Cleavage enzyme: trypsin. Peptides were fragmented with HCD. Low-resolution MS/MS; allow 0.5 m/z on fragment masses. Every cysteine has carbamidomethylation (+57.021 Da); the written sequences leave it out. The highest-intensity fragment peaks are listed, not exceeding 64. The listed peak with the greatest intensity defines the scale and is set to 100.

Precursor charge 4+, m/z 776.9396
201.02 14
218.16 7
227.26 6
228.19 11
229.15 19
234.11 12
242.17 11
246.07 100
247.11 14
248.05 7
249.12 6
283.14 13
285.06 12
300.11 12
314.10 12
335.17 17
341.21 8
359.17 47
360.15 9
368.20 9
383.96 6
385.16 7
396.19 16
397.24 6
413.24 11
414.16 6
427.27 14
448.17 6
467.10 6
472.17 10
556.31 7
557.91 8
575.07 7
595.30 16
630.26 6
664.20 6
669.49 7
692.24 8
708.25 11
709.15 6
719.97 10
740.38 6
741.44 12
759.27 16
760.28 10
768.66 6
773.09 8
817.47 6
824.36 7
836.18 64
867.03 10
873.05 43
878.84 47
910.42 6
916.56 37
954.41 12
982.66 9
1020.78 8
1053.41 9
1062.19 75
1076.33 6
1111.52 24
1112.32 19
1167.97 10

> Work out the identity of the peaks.
234.11: y2 +SK; 335.17: y3 +T; 448.17: y4 +I; 595.30: y5 +F; 824.36: y7 +ND; 982.66: y18^2; 708.25: y20^3 +GT; 1111.52: y21^2 +V; 741.44: y21^3; 1167.97: y22^2 +L; 836.18: y24^3 +GN; 878.84: y25^3 +Q; 916.56: y26^3 +I; 246.07: b2 +MN; 359.17: b3 +I; 472.17: b4 +I; 341.21: b3-H2O; 218.16: a2; 954.41: y8-NH3 or y17^2; 360.15: b3 iso1

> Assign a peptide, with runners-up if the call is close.
MNIIQGNLVGTGLKIGIVVGRFNDFITSK
Certainty: very high

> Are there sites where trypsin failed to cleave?
Yes, 2; the enzyme did not cut after K14 and R21.

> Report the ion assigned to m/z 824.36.
That's y7 at m/z 824.36, in other words the last 7 residues (NDFITSK), charge 1+.